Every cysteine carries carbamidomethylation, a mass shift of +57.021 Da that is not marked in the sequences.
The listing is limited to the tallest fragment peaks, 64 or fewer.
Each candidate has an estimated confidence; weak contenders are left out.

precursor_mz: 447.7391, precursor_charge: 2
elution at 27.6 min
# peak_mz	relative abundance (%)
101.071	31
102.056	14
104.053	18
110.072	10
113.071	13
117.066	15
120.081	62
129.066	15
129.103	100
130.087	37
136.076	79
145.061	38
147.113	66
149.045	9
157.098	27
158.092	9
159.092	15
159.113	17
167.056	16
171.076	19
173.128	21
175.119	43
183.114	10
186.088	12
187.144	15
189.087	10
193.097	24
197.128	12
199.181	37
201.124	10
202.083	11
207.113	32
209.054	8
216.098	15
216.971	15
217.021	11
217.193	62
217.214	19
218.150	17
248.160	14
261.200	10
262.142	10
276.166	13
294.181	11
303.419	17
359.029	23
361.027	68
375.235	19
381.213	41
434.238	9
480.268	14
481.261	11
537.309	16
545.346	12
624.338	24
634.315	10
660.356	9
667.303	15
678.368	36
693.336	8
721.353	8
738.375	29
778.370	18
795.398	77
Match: VGNSGVSFK (0.99)
Mods: none; Theoretical neutral mass: 893.4607 Da; Mass error: +3.3 ppm; Bond coverage: 7 of 8; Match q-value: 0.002; Precursor neutral mass: 893.464 Da; Termini: one end was not made by the enzyme; Order not fixed by the main ion series: G5-V6
Peak labels:
imm F: 120.081
a2: 129.103
y1-17: 130.087
y1: 147.113
b2: 157.098
y2: 294.181
y3: 381.213
y5: 537.309
y6: 624.338
y7-17: 721.353
y7: 738.375
y8-17: 778.370
y8: 795.398

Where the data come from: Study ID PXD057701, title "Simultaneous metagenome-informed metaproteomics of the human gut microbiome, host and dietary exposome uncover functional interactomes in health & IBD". Species in the dataset: Homo sapiens and Mus musculus. Digestion enzyme: trypsin. Fragmented by HCD.